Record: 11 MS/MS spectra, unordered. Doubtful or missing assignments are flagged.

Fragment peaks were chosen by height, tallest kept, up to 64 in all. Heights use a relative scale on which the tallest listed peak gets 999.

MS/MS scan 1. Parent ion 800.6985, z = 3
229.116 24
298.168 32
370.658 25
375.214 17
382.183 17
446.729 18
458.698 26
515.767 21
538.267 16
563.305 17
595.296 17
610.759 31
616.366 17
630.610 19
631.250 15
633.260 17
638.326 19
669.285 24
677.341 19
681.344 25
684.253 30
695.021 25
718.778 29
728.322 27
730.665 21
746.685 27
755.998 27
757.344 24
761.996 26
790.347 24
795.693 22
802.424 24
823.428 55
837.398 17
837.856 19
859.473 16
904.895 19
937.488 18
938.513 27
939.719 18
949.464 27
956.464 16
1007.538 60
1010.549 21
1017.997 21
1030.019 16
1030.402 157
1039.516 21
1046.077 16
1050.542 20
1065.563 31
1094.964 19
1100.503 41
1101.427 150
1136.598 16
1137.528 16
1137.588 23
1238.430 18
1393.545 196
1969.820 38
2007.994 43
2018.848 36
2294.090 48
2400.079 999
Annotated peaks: 1007.538: y9, 631.250: b7, 1030.402: b10 +HFD, 1393.545: b13 +AYE, 2018.848: b19-NH3, 2400.079: prec
Possible identities:
- M[Oxidation]ASAS[Dehydrated]QGHFDAYEALDLTEFAK (long shot)
- M[Oxidation]AS[Dehydrated]ASQGHFDAYEALDLTEFAK (long shot)
- M[Oxidation]ASASQGHFD[Dehydrated]AYEALDLTEFAK (long shot)
Same sequence; the site is what is uncertain.

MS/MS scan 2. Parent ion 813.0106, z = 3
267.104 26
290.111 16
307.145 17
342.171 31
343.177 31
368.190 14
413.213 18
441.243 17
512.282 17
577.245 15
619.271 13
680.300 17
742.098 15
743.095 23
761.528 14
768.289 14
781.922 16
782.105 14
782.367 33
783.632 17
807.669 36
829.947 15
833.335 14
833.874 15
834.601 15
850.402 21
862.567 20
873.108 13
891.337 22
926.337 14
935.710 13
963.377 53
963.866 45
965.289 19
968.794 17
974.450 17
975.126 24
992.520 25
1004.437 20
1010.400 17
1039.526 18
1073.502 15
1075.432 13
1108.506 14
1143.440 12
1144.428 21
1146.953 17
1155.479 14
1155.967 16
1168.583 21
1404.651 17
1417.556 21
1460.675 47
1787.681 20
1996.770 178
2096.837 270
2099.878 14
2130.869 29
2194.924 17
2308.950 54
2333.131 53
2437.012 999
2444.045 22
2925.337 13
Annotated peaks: 307.145: y2 +C[Carbamidomethyl]K, 891.337: y6, 1143.440: y8 +HD, 963.377: y14++, 1996.770: y15 +A, 2194.924: y17 +VV, 2308.950: y18 +N, 342.171: b4, 441.243: b5 +V, 512.282: b6 +A, 1108.506: b11, 2130.869: b18, 1004.437: b10-NH3, 2437.012: prec
Possible identities:
- GANVVAHEQN[Deamidated]SWHDYC[Carbamidomethyl]FNC[Carbamidomethyl]K (toss-up)
- GANVVAHEQ[Deamidated]NSWHDYC[Carbamidomethyl]FNC[Carbamidomethyl]K (long shot)
Same sequence; the site is what is uncertain.

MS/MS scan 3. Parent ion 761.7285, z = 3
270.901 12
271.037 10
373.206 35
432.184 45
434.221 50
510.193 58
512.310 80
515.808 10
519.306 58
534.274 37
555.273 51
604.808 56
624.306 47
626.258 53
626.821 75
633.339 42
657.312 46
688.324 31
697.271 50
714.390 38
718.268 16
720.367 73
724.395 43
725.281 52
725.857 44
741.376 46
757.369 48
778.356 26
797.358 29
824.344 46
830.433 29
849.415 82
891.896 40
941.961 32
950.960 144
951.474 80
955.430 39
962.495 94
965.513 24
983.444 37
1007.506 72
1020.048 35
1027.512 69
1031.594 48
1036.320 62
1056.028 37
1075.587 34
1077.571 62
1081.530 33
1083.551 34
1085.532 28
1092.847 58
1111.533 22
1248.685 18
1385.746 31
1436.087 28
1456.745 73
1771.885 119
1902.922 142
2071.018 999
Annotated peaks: 534.274: y4, 633.339: y5 +V, 720.367: y6 +S, 849.415: y7 +E, 962.495: y8 +I, 1075.587: y9 +L, 1771.885: y16, 950.960: y17++ +E, 1007.506: y18++ +L, 2071.018: y19 +G, 1085.532: y20++ +V, 512.310: b5, 741.376: b7 +NN[Deamidated], 604.808: b12++, 941.961: y17-H2O++, 1027.512: y19-NH3++
Possible identities:
- LVGLENN[Deamidated]SAHATLIESVLMDR (toss-up)
- LVGLEN[Deamidated]NSAHATLIESVLMDR (long shot)
Same sequence; the site is what is uncertain.

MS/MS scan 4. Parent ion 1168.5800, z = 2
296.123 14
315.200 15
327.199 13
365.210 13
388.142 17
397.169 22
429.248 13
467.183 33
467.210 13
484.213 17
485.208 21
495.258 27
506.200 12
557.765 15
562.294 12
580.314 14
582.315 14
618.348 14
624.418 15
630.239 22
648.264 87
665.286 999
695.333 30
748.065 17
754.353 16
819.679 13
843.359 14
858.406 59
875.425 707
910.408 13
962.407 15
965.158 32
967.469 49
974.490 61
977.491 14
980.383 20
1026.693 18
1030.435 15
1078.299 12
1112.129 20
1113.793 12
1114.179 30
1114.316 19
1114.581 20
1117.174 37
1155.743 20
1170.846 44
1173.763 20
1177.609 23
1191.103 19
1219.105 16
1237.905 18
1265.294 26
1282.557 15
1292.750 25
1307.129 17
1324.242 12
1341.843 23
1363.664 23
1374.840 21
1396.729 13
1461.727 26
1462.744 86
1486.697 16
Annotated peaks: 296.123: y2 +NY, 397.169: y3 +T, 665.286: y6 +PGN, 875.425: y8 +PI, 974.490: y9 +V, 495.258: b4, 1461.727: b14, 648.264: y6-NH3, 484.213: internal PGNTN
Possible identities:
- LFYAPTSGGPEELVPIPGNTNY (very likely)

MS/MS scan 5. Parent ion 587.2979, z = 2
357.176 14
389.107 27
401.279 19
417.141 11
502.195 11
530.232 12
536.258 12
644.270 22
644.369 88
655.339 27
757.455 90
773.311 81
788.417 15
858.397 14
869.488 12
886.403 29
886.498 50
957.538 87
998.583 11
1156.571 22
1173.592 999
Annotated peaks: 401.279: y3 +IIR, 644.369: y5 +NE, 757.455: y6 +I, 886.498: y7 +E, 957.538: y8 +A, 417.141: b4, 530.232: b5 +I, 644.270: b6 +N, 773.311: b7 +E, 886.403: b8 +I, 869.488: y7-NH3, 858.397: a8, 1173.592: prec, 357.176: internal EIN
Possible identities:
- M[Oxidation]S[Dehydrated]AEINEIIR (very likely)

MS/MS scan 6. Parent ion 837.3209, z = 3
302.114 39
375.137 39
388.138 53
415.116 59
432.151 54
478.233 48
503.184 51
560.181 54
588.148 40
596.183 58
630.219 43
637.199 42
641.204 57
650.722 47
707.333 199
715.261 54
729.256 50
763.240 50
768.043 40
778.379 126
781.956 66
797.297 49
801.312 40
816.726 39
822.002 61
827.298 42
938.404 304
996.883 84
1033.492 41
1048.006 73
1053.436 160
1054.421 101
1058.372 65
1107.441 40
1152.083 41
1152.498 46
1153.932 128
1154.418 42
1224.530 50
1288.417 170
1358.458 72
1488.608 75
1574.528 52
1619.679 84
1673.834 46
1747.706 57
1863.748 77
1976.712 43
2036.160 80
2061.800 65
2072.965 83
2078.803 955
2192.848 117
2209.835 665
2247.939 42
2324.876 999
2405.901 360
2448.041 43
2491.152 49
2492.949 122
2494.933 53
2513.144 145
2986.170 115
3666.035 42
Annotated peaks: 478.233: y4, 707.333: y6 +TQ, 778.379: y7 +A, 938.404: y8 +C[Carbamidomethyl], 1053.436: y9 +D, 1152.498: y10 +V, 1488.608: y13 +QD[Cation:Na]A, 1747.706: y15 +MQ, 2078.803: y18 +SED, 2209.835: y19 +M, 2324.876: y20 +D, 432.151: b4, 1358.458: b12, 2061.800: y18-NH3, 2192.848: y19-NH3, 1153.932: y20-H2O++, 1154.418: y20-NH3++, 630.219: b6-H2O
Possible identities:
- NADMSEDMQQDAVDC[Carbamidomethyl]ATQAMEK with a sodium ion in place of a proton (+21.982 Da) (unlocalised) (very likely)

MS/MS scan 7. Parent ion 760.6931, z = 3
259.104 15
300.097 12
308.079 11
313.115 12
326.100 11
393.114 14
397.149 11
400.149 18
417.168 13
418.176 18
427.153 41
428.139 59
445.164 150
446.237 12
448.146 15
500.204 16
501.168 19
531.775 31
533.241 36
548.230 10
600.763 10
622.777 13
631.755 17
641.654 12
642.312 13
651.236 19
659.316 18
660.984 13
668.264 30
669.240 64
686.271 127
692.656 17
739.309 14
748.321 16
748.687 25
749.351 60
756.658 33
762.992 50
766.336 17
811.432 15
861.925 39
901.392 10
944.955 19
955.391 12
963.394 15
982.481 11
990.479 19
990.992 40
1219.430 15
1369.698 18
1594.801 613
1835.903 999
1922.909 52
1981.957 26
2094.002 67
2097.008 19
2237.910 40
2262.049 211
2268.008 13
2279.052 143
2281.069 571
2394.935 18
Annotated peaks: 811.432: y9, 531.775: y12++ +PGP, 1369.698: y15 +P[Oxidation]GH, 1594.801: y18 +PGA, 861.925: y20++ +GA, 1835.903: y21 +P[Oxidation], 1922.909: y22 +S, 990.479: y23++ +G, 2094.002: y24 +N, 445.164: b5, 686.271: b8 +P[Oxidation]GA, 446.237: y10-NH3++, 427.153: b5-H2O, 428.139: b5-NH3, 668.264: b8-H2O, 669.240: b8-NH3, 600.763: b14-H2O++, 417.168: a5, 259.104: internal NGS, 533.241: internal PGAP[Oxidation]GH
Possible identities:
- GENGSP[Oxidation]GAPGAP[Oxidation]GHPGPP[Oxidation]GPVGPSGK (long shot)
- GENGSP[Oxidation]GAPGAPGHP[Oxidation]GPP[Oxidation]GPVGPSGK (long shot)
Same sequence; the site is what is uncertain.

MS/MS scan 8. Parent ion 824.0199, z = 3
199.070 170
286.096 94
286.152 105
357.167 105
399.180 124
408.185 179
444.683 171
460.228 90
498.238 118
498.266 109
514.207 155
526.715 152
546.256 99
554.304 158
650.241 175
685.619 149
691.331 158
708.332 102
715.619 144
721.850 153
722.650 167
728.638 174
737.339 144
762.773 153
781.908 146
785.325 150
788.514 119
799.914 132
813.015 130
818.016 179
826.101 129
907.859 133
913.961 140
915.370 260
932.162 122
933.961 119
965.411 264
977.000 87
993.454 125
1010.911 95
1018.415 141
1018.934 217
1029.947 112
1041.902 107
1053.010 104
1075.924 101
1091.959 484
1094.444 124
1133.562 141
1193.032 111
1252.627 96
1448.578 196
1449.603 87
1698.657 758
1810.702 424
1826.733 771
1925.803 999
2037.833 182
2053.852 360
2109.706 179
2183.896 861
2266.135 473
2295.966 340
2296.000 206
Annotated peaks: 444.683: y7++, 1448.578: y11, 1698.657: y13 +SY, 1826.733: y14 +Q, 1925.803: y15 +V, 2053.852: y16 +Q, 1091.959: y17++ +E, 2296.000: y18 +I, 2295.966: b19, 1018.415: y16-H2O++, 1018.934: y16-NH3++, 399.180: b4-H2O, 818.016: prec-H2O+++
Possible identities:
- SSIEQVQSYMEHYC[Carbamidomethyl]NNSTHR (toss-up)

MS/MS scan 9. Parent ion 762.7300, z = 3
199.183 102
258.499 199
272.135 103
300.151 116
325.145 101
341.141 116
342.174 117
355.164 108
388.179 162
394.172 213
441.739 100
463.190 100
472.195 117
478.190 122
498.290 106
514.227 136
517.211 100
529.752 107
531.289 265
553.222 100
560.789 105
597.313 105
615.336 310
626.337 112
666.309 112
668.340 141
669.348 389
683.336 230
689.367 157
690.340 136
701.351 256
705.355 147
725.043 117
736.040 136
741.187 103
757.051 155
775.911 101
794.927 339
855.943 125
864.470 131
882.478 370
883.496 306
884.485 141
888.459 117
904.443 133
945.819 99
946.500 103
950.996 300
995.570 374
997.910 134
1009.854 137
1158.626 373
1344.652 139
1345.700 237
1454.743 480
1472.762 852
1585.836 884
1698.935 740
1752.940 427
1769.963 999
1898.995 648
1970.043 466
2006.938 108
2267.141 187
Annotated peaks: 531.289: y4, 668.340: y5 +H, 882.478: y7 +TI, 441.739: y7++, 995.570: y8 +L, 498.290: y8++, 1158.626: y9 +Y, 615.336: y10++ +A, 1472.762: y12 +QN[Deamidated], 1585.836: y13 +L, 1698.935: y14 +L, 1769.963: y15 +A, 1898.995: y16 +E, 1970.043: y17 +A, 388.179: b5, 701.351: b8 +EAL, 864.470: y7-H2O, 1454.743: y12-H2O, 1752.940: y15-NH3, 683.336: b8-H2O, 757.051: prec-NH3+++, 478.190: internal QN[Deamidated]AY
Possible identities:
- GTGTAEALLQN[Deamidated]AYLTIHNELR (likely)
- GTGTAEALLQ[Deamidated]NAYLTIHNELR (long shot)
Same sequence; the site is what is uncertain.

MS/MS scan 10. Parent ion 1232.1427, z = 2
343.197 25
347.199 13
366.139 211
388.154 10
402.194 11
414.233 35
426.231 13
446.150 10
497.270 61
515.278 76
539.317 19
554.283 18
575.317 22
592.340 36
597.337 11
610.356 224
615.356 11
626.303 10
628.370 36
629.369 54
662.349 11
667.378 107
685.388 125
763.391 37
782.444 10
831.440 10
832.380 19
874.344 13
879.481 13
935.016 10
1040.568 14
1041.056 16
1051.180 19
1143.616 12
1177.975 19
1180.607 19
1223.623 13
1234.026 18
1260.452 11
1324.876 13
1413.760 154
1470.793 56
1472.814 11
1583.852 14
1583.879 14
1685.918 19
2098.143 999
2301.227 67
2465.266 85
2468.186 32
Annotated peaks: 343.197: b4, 414.233: b5 +A, 515.278: b6 +T, 628.370: b7 +I, 685.388: b8 +G, 782.444: b9 +P, 879.481: b10 +P, 1040.568: b21++, 497.270: b6-H2O, 610.356: b7-H2O, 667.378: b8-H2O, 1223.623: prec-NH3++
Possible identities:
- ASALATIGPPTELITSEVTARSFM (very likely)

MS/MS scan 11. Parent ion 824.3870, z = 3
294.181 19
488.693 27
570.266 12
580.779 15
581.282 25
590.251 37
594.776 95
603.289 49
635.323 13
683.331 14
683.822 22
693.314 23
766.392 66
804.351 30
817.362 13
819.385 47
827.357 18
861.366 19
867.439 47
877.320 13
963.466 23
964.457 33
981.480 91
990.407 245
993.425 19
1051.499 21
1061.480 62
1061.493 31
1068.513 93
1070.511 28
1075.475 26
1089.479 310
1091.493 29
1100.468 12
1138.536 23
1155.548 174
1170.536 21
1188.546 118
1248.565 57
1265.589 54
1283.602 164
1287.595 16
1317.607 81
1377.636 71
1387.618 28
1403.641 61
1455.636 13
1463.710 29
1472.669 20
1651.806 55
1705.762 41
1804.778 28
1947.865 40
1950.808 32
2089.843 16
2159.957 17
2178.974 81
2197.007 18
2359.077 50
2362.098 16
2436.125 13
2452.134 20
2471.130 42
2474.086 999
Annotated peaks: 294.181: y2 +FK, 766.392: y6, 867.439: y7 +T, 981.480: y8 +N, 1068.513: y9 +S, 1155.548: y10 +S, 1283.602: y11 +Q, 590.251: b4, 804.351: b6 +VN[Deamidated], 861.366: b7 +G, 990.407: b8 +E, 1089.479: b9 +V, 1188.546: b10 +V, 594.776: b10++, 1403.641: b12 +QS, 1705.762: b15 +SNT, 1947.865: b17 +NQ, 635.323: y5-NH3, 963.466: y8-H2O, 964.457: y8-NH3, 1051.499: y9-NH3, 1265.589: y11-H2O, 683.331: y12-NH3++, 1463.710: y13-H2O, 1170.536: b10-H2O, 693.314: b12-H2O++, 1472.669: b13-H2O, 2159.957: b19-H2O, 1061.480: a9, 2471.130: prec
Possible identities:
- IC[Carbamidomethyl]C[Carbamidomethyl]RVN[Deamidated]GEVVQSSNTNQMVFK (very likely)

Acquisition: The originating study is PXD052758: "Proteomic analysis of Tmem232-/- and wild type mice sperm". Species of origin: Mus musculus. The proteins underwent trypsin digestion. Acquisition instrument: timsTOF Pro. Multiply charged fragments may be listed at their singly charged m/z, since the data were charge-deconvoluted.